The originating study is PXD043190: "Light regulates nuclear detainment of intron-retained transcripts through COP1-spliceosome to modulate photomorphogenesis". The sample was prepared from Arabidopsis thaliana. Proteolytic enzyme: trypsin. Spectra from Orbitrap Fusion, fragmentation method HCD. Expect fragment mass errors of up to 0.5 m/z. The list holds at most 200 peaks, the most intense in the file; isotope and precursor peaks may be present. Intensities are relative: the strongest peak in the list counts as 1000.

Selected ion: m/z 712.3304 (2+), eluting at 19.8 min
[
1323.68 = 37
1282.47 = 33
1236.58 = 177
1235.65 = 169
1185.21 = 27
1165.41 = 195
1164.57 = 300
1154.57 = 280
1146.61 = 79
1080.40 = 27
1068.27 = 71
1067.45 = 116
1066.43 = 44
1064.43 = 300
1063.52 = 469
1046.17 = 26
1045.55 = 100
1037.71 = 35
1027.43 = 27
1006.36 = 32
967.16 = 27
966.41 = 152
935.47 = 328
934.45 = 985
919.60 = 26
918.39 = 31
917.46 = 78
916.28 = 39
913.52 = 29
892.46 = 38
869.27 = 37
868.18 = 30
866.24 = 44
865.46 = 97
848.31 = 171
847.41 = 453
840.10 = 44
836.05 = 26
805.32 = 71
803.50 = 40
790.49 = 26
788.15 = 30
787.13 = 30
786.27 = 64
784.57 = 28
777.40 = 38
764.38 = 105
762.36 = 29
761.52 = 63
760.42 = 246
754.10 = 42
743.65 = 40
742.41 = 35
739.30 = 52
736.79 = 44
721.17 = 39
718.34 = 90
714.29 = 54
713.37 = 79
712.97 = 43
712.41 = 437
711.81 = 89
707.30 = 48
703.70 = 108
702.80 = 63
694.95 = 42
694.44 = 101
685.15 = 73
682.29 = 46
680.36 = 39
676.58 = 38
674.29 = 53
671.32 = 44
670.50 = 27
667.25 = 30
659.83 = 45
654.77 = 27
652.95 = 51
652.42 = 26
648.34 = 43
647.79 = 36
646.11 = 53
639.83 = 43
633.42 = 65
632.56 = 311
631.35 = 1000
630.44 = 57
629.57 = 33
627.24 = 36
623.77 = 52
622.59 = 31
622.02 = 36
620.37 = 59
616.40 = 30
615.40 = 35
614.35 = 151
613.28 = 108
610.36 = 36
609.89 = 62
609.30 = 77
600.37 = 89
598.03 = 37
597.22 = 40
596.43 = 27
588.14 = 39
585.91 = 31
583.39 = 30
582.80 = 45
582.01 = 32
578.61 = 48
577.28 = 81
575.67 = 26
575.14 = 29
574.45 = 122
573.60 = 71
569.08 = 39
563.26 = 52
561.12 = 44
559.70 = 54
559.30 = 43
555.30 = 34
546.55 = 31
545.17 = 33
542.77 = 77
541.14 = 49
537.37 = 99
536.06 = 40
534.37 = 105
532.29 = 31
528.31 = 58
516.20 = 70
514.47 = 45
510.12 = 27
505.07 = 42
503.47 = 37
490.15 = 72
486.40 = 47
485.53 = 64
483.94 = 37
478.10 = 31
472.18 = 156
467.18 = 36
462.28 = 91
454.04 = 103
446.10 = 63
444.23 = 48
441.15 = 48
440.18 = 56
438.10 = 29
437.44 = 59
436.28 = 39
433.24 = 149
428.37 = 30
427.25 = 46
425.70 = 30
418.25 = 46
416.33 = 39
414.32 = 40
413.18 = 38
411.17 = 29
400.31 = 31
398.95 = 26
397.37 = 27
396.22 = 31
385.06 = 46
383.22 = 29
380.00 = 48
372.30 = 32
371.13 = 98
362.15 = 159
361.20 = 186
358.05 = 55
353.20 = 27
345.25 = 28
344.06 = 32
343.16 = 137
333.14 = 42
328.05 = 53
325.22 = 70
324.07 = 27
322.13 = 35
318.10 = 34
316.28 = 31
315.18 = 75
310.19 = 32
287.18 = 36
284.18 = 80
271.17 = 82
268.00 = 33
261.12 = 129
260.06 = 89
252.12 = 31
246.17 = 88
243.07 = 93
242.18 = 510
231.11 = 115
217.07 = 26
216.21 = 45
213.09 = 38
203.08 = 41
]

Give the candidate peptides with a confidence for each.
TSATESSEPTATNK (confident)

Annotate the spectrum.
261.12,y2
433.24,y4
534.37,y5
631.35,y6
760.42,y7
847.41,y8
934.45,y9
1063.52,y10
1164.57,y11
1235.65,y12
260.06,b3
361.20,b4
490.15,b5
577.28,b6
613.28,y6-H2O
614.35,y6-NH3
742.41,y7-H2O
242.18,b3-H2O
343.16,b4-H2O
472.18,b5-H2O
559.30,b6-H2O
333.14,a4
462.28,a5
615.40,y6-NH3 isotope
761.52,y7 isotope
848.31,y8 isotope
935.47,y9 isotope
1064.43,y10 isotope
1165.41,y11 isotope

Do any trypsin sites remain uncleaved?
Zero missed sites.

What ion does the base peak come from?
Peak at m/z 631.35, assigned y6: the last 6 residues (PTATNK), charge 1+.